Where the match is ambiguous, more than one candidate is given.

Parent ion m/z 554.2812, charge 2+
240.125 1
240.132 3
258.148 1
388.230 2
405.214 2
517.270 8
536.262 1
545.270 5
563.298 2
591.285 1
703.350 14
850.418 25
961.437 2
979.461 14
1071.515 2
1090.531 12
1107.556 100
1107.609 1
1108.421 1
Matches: {"KEFWENVR": "very high"}
PTMs: none
Formula: C51H74N14O14
Calculated mass: 1106.5509 Da
Mass error: -2.7 ppm
Protein match: succinate dehydrogenase (Amuc_0985, B2UQS9)
Protein positions: 549-556
Observed mass: 1106.548 Da
Labelled peaks: 1107.56 is precursor, 850.42 is y6, 979.46 is y7, 703.35 is y5, 517.27 is y4, 545.27 is precursor-H2O++, 240.13 is b2-H2O, 388.23 is y3, 405.21 is b3, 961.44 is y7-H2O, 563.30 is a4, 258.15 is b2, 591.29 is b4

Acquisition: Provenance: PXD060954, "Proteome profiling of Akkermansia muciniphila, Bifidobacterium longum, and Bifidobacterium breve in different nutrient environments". In terms of species, the sample is from Akkermansia muciniphila ATCC BAA-835. Experimental condition: strain: ATCC BAA-835; treatment: monoculture; medium: BHI base medium; material: cell pellet; time: 24 h. Enzyme: trypsin. MS instrument: timsTOF Pro.